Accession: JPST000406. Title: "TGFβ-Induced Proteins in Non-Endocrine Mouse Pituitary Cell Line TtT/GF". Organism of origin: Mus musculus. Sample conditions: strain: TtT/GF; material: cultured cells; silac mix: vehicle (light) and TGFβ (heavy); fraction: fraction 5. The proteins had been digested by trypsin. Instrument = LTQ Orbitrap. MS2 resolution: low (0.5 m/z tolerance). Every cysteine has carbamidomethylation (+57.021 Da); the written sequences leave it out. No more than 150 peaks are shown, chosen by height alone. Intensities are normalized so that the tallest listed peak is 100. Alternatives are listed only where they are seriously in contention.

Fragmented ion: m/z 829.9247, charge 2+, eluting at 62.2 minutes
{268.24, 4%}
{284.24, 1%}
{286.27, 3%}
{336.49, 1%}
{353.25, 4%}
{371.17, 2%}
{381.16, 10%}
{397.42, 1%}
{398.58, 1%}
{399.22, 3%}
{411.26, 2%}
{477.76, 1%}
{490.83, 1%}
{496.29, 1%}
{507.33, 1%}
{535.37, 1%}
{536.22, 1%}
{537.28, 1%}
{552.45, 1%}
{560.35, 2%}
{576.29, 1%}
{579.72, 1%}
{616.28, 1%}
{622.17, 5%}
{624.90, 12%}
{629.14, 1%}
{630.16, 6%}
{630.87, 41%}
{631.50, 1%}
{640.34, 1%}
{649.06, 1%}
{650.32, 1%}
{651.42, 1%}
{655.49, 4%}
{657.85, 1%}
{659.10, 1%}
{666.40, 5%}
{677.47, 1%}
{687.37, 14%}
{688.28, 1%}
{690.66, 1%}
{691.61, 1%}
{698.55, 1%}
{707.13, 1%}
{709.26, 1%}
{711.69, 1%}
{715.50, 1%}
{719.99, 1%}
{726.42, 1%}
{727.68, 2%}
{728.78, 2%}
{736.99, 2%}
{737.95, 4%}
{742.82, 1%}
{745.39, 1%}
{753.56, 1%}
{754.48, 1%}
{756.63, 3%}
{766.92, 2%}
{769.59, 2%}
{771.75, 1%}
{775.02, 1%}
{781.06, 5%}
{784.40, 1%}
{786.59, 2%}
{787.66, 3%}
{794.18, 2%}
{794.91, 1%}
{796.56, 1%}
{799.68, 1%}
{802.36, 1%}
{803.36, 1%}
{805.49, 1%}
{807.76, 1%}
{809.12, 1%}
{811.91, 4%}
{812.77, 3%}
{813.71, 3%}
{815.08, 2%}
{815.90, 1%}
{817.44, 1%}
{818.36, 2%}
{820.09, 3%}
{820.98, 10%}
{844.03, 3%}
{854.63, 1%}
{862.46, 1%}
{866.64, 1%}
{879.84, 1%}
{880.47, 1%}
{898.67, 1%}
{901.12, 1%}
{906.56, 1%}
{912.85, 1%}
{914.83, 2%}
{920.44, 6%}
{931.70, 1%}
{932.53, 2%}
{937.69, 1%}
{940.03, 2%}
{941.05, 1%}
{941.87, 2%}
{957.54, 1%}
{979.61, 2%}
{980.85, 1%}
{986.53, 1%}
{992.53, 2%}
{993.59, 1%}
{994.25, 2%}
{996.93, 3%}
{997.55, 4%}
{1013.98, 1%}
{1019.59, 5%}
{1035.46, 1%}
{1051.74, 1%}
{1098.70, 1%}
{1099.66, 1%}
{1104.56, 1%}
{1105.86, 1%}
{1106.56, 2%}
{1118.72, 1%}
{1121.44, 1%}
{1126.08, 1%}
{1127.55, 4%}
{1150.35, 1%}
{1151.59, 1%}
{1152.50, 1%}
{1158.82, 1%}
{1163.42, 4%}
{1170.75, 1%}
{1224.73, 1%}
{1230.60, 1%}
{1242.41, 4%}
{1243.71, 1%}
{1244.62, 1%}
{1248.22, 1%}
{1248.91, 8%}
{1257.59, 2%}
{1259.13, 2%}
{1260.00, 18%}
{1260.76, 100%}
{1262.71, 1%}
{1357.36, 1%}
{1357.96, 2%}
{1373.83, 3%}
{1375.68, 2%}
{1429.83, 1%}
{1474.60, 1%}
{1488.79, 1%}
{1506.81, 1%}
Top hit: ALTLPGSSENEYIMK(+6)
Reliability: 99%
Modifications: a heavy SILAC label on K15
Molecular formula: C66[13C]6H117N17O25S
Mass error: +1.2 ppm
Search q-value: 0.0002
Source protein: Exportin-2 (Cse1l, Q9ERK4)
Residues: 560-574
Identified fragments: 560.35 is y4; 1019.59 is y8; 1163.42 is y10; 1260.76 is y11; 630.87 is y11++; 1373.83 is y12; 687.37 is y12++; 737.95 is y13++; 286.27 is b3; 399.22 is b4; 1375.68 is b13; 786.59 is y6-NH3; 268.24 is b3-H2O; 381.16 is b4-H2O; 820.98 is precursor-H2O++